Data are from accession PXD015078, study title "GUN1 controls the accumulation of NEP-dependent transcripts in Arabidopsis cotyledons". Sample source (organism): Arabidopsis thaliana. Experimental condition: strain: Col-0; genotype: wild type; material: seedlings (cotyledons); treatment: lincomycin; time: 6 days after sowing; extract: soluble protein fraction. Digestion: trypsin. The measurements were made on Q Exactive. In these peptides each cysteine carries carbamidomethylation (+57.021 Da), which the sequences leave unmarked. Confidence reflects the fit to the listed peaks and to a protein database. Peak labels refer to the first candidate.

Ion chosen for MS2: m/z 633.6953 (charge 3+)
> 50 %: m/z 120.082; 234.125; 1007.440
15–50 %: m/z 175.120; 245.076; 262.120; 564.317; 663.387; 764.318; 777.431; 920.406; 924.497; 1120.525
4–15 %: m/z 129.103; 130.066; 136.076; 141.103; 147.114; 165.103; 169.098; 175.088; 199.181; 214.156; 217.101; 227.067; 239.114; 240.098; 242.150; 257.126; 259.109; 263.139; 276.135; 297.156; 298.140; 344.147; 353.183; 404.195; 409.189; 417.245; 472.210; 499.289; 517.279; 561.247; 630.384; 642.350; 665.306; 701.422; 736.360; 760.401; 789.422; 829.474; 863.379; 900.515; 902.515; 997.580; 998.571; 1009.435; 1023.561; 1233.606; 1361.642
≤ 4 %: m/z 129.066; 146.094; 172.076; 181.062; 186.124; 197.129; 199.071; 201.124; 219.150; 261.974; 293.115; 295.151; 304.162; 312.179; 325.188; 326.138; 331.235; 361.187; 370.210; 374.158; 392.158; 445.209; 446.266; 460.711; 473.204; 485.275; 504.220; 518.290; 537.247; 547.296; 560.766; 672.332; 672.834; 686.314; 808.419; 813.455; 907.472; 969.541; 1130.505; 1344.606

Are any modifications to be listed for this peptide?
Negative.

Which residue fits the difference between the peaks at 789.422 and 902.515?
The difference is 113.093, which corresponds to leucine or isoleucine (L/I), residue mass 113.084.

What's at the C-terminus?
Lysine (K).

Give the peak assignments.
y1 147.114, y3 331.235, y4 446.266, y6 630.384, y7 701.422, y8 829.474, y9 900.515, y10 997.580, y10^2+ 499.289, b6 642.350, b7 789.422, b8 902.515, y1-18 129.103, b3-18 325.188, internal PAQ 297.156, internal DVE-18 326.138, internal DVE 344.147, Imm-F 120.082

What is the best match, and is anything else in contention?
KVDVEAFLPAQAAIDAIK
ID confidence: 0.98